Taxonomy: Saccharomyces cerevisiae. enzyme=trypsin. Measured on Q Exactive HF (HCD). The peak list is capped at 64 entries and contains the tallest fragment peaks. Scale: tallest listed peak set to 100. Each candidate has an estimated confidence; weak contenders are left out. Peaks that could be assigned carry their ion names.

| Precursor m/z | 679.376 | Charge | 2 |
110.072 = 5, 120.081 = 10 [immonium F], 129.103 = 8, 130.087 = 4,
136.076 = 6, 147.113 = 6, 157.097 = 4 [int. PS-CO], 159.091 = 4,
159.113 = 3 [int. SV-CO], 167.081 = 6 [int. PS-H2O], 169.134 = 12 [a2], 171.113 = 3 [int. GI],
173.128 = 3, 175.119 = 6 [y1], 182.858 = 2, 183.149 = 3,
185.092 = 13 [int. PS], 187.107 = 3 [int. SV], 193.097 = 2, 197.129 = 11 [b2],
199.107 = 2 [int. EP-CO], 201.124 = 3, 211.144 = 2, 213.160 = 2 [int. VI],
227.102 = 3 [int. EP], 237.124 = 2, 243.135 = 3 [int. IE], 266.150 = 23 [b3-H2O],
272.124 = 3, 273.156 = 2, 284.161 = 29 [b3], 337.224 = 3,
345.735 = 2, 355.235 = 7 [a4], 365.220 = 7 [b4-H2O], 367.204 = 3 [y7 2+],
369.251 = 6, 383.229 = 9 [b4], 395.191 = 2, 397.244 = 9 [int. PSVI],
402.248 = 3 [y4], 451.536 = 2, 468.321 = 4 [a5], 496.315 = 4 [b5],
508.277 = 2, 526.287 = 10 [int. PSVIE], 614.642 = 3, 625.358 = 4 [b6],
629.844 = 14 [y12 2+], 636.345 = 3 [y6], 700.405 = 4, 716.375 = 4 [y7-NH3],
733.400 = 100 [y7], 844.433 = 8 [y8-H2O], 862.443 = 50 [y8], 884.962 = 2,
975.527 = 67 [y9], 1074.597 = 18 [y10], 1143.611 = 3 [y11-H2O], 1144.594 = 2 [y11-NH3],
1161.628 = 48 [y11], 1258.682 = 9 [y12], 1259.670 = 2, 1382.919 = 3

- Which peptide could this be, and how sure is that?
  {"VPSVIEPSFGIGR": "firm, 99%"}